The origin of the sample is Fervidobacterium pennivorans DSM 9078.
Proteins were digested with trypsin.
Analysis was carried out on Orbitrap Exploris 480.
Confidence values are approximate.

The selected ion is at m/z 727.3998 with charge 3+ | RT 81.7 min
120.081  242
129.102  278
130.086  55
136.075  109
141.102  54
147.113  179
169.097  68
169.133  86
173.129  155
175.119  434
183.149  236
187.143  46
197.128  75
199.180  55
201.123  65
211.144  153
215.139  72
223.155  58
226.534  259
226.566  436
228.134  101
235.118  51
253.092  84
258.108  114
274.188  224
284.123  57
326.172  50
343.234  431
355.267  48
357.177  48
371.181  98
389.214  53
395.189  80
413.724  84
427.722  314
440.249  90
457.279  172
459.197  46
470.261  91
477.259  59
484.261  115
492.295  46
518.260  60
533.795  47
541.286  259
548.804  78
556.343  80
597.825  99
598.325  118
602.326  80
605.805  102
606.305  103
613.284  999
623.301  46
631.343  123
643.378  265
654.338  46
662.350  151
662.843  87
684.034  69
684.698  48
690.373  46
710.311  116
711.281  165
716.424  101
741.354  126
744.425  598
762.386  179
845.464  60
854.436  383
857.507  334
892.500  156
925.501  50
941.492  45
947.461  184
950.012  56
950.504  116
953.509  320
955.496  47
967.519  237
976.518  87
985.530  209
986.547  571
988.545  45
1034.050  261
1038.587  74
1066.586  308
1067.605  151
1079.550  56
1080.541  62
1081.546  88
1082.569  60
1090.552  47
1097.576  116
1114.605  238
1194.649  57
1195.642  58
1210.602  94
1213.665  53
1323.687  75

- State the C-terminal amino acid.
  That is lysine (K).

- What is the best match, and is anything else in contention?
  #1 LPADTRAELVQELTSVNPVK 99%

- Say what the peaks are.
  129.102 -> y1-H2O, 130.086 -> y1-NH3, 141.102 -> int. PA-CO, 147.113 -> y1, 169.097 -> int. PA, 169.133 -> int. PV-CO, 183.149 -> a2, 187.143 -> int. LT-CO, 197.128 -> int. PV, 211.144 -> b2, 215.139 -> int. LT, 228.134 -> int. VQ, 258.108 -> int. QE, 284.123 -> int. PAD, 343.234 -> y3, 357.177 -> int. VQE, 427.722 -> b8++, 440.249 -> y4-NH3, 457.279 -> y4, 470.261 -> int. ELVQ, 484.261 -> b9++, 533.795 -> b10++, 548.804 -> y10-H2O++, 556.343 -> y5, 597.825 -> b11++, 598.325 -> b11++ iso1, 643.378 -> y6, 662.350 -> b12++, 744.425 -> y7, 854.436 -> b8, 857.507 -> y8, 892.500 -> y16++, 941.492 -> y17-NH3++, 950.012 -> y17++, 950.504 -> b9-NH3, 967.519 -> b9, 976.518 -> y18-H2O++, 985.530 -> y18++, 986.547 -> y9, 1034.050 -> y19++, 1038.587 -> a10, 1066.586 -> b10, 1097.576 -> y10-NH3, 1114.605 -> y10, 1194.649 -> b11, 1195.642 -> b11 iso1, 1213.665 -> y11, 1323.687 -> b12

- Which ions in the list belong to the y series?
  y1, y3, y4, y5, y6, y7, y8, y9, y10, y11, y16, y17, y18 and y19.

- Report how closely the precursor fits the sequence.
  Theoretical m/z 727.4022; mass error -3.3 ppm.

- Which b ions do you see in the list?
  b2, b8, b9, b10, b11 and b12.

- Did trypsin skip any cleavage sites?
  1, namely after R6.